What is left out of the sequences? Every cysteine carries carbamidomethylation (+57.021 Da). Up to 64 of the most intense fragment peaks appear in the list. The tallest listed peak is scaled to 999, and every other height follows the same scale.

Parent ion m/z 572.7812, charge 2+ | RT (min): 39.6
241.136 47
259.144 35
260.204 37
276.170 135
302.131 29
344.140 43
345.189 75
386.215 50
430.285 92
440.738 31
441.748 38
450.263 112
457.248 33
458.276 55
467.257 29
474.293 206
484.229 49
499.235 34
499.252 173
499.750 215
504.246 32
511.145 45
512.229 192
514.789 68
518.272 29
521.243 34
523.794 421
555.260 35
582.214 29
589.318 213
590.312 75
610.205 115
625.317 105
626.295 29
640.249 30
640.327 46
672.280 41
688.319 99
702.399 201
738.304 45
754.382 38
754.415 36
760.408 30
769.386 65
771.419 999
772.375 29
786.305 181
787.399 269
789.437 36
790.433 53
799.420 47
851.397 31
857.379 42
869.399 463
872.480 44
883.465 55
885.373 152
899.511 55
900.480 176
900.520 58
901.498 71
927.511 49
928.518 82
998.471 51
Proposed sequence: FKS[Phospho]LDDVIK
Estimated confidence: 99%
Alternatives: n/a
Calculated monoisotopic mass: 1143.5577 Da
Error: -8.6 ppm
Share of listed intensity explained: 67%
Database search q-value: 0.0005
Source protein: Aldehyde dehydrogenase 1A1 (ALDH1A1, P00352)
Position in protein: 411-419
Protein's organism: Homo sapiens
Observed mass: 1143.548 Da
Peak labels: 474.293 is y4 | 589.318 is y5 | 702.399 is y6 | 869.399 is y7 | 499.252 is y8^2+ | 276.170 is b2 | 786.305 is b6 | 885.373 is b7 | 771.419 is y7-98 | 851.397 is y7-18 | 386.215 is y7-98^2+ | 899.511 is y8-98 | 450.263 is y8-98^2+ | 259.144 is b2-17 | 345.189 is b3-98 | 458.276 is b4-98 | 787.399 is b7-98 | 900.480 is b8-98 | 857.379 is a7 | 523.794 is parent-98^2+ | 511.145 is S[Phospho]LDD internal | 499.750 is y8^2+ M+1 | 900.520 is y8-98 M+1

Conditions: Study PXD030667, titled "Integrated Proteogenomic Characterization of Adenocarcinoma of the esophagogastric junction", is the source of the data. The biological material was derived from Homo sapiens. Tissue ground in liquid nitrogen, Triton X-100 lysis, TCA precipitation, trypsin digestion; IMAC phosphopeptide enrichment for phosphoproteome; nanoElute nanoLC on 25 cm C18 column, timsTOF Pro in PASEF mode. Digestion enzyme: trypsin.